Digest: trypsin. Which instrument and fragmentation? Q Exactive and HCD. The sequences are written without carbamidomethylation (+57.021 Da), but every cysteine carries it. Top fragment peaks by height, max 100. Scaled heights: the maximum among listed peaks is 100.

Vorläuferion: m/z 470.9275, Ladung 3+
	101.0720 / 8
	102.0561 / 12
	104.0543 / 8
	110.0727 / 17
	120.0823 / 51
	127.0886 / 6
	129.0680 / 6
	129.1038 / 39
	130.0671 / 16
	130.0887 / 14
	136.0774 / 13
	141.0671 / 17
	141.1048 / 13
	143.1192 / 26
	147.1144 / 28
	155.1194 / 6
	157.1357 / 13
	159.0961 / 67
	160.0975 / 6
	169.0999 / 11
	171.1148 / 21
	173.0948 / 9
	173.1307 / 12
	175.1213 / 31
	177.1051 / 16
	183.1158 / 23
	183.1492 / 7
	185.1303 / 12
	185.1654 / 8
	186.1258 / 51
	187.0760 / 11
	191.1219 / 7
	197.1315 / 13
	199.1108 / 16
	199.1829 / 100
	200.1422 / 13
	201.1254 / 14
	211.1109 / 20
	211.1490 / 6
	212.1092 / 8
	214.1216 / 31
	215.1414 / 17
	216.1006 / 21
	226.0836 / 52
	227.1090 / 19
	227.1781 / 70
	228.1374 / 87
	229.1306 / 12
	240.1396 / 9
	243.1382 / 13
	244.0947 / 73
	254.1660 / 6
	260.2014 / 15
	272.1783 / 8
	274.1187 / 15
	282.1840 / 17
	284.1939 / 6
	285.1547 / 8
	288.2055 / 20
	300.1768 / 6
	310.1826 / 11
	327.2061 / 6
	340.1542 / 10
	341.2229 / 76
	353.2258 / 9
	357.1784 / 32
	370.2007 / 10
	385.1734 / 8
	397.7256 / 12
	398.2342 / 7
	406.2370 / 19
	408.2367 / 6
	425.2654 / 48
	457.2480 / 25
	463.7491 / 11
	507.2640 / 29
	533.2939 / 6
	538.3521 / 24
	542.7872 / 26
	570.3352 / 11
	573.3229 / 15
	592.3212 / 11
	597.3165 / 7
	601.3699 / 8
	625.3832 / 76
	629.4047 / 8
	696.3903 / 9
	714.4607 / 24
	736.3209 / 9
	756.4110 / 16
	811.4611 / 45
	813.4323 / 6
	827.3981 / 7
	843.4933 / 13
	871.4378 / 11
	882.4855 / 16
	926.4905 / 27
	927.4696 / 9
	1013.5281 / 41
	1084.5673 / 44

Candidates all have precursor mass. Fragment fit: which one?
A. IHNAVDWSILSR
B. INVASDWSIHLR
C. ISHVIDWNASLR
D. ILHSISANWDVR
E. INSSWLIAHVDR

Candidate B.

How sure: confident
What each peak is: y1 = 175.12, y2 = 288.21, y3 = 425.27, y4 = 538.35, y5 = 625.38, y6 = 811.46, y6++ = 406.24, y7 = 926.49, y7++ = 463.75, y8 = 1013.53, y8++ = 507.26, y9 = 1084.57, y9++ = 542.79, y10++ = 592.32, b2 = 228.14, b3 = 327.21, y3-NH3 = 408.24, y6-NH3++ = 397.73, b2-NH3 = 211.11, b3-NH3 = 310.18, a2 = 200.14, imm(H) = 110.07, imm(W) = 159.10, imm(W) M+1 = 160.10